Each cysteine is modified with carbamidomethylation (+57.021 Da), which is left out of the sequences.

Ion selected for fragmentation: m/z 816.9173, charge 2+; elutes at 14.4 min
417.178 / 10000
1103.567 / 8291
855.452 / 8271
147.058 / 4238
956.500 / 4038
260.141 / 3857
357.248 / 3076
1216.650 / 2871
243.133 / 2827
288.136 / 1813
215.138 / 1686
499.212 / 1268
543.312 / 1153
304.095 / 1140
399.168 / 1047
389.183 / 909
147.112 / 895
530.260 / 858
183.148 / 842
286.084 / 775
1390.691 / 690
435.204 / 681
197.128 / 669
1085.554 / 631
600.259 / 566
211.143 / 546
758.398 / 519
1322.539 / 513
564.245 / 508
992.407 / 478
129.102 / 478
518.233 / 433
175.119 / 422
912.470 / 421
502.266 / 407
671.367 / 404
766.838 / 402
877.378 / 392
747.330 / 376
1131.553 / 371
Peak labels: none
Peptide: unassigned
Observed mass: 1631.820 Da

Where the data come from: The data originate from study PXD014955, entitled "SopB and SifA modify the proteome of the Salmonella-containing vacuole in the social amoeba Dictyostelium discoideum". The study's record names Dictyostelium discoideum and Salmonella enterica subsp. enterica serovar Typhimurium str. 14028S. Protein digestion was performed with trypsin. MS/MS on Q Exactive, fragmentation by HCD.